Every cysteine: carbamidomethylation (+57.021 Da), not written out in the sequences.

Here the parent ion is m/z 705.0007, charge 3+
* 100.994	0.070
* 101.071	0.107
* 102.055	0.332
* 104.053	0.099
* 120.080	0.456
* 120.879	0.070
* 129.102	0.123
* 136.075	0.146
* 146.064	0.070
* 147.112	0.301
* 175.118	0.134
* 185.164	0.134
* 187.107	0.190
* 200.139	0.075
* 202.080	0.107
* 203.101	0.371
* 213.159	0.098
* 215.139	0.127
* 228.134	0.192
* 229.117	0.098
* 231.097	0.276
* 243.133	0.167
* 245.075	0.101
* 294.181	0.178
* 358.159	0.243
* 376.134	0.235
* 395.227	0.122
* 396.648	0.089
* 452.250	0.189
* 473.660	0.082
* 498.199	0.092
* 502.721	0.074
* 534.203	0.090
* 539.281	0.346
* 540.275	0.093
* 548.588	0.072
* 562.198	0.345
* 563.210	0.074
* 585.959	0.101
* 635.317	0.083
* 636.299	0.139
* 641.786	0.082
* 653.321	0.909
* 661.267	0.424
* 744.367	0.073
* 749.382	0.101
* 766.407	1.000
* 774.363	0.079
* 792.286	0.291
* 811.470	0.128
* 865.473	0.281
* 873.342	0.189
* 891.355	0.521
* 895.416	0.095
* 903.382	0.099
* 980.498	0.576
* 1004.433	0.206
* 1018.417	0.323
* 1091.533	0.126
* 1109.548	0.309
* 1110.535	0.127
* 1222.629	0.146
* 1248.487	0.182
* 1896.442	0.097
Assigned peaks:
102.055: Imm-E
104.053: Imm-M
120.080: Imm-F
129.102: y1-H2O
147.112: y1
185.164: int. VL-CO
200.139: int. LN-CO
202.080: int. NS
203.101: a2
213.159: int. VL
215.139: int. LE-CO
228.134: int. LN
229.117: int. EV
231.097: b2
243.133: int. LE
245.075: int. ED
294.181: y2
358.159: int. LED
376.134: int. PM(+15.99)M
395.227: y3
452.250: y4
539.281: y5
562.198: int. PM(+15.99)MGE
635.317: y6-H2O
636.299: y6-NH3
653.321: y6
661.267: int. PM(+15.99)MGEV
749.382: y7-NH3
766.407: y7
792.286: b7
865.473: y8
873.342: b8-H2O
891.355: b8
980.498: y9
1004.433: b9
1091.533: y10-H2O
1109.548: y10
1222.629: y11
Best match: TEPM(+15.99)MGEVLEDVLNSGTFK
Confidence in the match: uncertain, 50%
Other contenders: TEPMM(+15.99)GEVLEDVLNSGTFK [uncertain, 50%]
The site of the modification is ambiguous.

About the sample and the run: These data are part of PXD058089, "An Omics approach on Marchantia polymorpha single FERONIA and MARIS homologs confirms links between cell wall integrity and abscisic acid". The sample comes from Marchantia polymorpha. Sample details: run type: fraction series; material: thallus with rhizoids; pooled conditions: Tak-1, Tak-2, Mpfer-1, Mpmri-1; extract: strong cation exchange fractionation; fraction: SCX fraction 5. Peptides were produced with trypsin as the protease. Precursors were fragmented using HCD; instrument: Q Exactive Plus.